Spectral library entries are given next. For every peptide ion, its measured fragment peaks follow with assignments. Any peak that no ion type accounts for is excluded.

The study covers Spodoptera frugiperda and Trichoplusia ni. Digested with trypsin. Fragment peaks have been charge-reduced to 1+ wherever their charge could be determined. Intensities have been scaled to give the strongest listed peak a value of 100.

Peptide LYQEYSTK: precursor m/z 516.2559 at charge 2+
129.102	3	y1-18
130.087	2	y1-17
136.076	63	imm(Y)
147.113	5	y1
230.113	2	internal-QE-28
230.150	2	y2-18
240.098	1	internal-QE-18
248.161	8	y2
249.160	72	a2
258.109	5	internal-QE
277.155	12	b2
292.130	6	internal-YQ
317.182	1	y3-18
335.193	19	y3
403.159	2	internal-YQE-18
405.214	2	b3
421.173	9	internal-YQE
498.257	25	y4
508.202	2	internal-QEYS
609.285	8	y5-18
627.299	33	y5
737.348	25	y6-18
738.333	56	y6-17
755.358	100	y6
900.414	2	y7-18
901.390	3	y7-17
918.422	75	y7
ID confidence: near certain, 99%

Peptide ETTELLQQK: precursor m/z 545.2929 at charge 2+
129.102	8	y1-18
130.086	7	y1-17
147.113	13	y1
203.103	38	a2
213.087	36	b2-18
231.098	42	b2
242.150	8	internal-LQ
243.132	4	internal-EL
257.125	7	internal-QQ
257.160	14	y2-18
258.145	27	y2-17
275.171	31	y2
314.135	18	b3-18
326.170	5	internal-TEL-18
344.181	14	internal-TEL
355.234	2	internal-LLQ
370.208	4	internal-LQQ
385.220	32	y3-18
386.203	41	y3-17
403.231	32	y3
443.178	38	b4-18
457.263	2	internal-TELL
461.190	2	b4
471.766	2	y8-18(2+)
499.287	12	y4-17
516.314	94	y4
556.260	15	b5-18
574.272	2	b5
612.373	9	y5-17
629.399	100	y5
669.345	4	b6-18
740.429	12	y6-18
741.419	6	y6-17
758.441	61	y6
841.478	10	y7-18
842.462	4	y7-17
859.488	89	y7
960.538	6	y8
ID confidence: near certain, 99%